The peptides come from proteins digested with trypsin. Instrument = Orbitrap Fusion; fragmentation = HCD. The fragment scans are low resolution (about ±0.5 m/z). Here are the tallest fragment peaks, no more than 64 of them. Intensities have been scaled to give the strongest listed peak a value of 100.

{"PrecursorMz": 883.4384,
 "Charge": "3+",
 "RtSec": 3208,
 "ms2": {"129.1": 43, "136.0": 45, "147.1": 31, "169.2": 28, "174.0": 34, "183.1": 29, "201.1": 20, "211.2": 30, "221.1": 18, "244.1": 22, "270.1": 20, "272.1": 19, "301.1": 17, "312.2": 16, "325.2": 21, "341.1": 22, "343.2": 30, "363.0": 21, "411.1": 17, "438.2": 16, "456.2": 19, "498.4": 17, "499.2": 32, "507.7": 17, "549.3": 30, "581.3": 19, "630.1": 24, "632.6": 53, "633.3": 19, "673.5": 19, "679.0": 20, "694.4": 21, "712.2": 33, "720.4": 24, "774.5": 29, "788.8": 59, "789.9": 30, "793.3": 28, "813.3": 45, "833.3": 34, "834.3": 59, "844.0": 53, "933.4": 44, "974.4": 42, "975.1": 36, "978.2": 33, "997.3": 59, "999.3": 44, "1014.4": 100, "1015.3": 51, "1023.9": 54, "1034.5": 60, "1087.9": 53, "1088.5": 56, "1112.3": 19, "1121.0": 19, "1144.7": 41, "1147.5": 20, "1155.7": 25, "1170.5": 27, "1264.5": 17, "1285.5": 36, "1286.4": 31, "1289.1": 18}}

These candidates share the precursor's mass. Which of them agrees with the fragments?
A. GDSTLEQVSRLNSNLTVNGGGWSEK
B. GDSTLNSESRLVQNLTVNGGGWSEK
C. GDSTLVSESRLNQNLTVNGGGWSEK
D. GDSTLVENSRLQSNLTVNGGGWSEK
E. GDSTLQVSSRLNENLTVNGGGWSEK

Option: E; peptide: GDSTLQVSSRLNENLTVNGGGWSEK. Ion matches (b and y): 13 for A, 12 for B, 12 for C, 12 for D and 15 for E.

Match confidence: 0.99
Explained peaks:
  129.1 y1-18
  147.1 y1
  343.2 b4-18
  363.0 y3
  456.2 b5-18
  549.3 y4
  630.1 b12^2
  694.4 b13^2
  720.4 y7
  834.3 y8
  933.4 y9
  974.4 y18^2
  1023.9 y19^2
  1034.5 y10
  1088.5 y20^2
  1144.7 b11 or y21^2
  1147.5 y11